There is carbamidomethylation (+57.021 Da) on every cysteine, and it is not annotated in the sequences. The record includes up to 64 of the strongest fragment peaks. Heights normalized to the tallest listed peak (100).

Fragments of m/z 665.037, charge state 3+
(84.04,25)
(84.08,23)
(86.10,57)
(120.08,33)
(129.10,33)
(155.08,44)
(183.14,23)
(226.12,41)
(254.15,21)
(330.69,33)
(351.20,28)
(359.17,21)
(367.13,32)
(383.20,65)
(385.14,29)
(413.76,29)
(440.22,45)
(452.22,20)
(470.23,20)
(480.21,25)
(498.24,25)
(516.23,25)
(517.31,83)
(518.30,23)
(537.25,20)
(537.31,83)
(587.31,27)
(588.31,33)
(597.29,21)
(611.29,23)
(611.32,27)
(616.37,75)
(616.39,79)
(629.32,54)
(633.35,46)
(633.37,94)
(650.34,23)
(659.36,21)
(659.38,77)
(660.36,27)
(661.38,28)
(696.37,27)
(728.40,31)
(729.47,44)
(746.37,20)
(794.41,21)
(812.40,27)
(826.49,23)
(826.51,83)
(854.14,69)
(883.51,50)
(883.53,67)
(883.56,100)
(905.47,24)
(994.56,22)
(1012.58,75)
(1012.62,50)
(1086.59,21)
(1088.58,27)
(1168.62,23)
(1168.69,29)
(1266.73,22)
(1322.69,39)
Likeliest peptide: EGDTIIVPGVEGPIVTQIR
Confidence: high, 99%
Next best: none
Calculated monoisotopic mass: 1992.0892 Da
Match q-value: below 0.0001
Protein: Eukaryotic translation initiation factor 5B (EIF5B, O60841)
Location: 884-902
Peak assignments: 633.37 y12^2+; 517.31 y4; 826.51 y7; 1012.58 y9; 616.37 y5; 883.53 y8; 86.10 immonium L/I; 629.32 b6; 440.22 PGVEG internal; 729.47 y6; 728.40 b7; 413.76 y7^2+; 385.14 b4-18; 516.23 b5; 84.04 immonium E-18; 994.56 y9-18; 254.15 VPG internal; 659.36 precursor-17^3+

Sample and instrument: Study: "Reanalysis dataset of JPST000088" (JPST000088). Species: Homo sapiens. The sample was digested using trypsin. Acquired on TripleTOF 5600.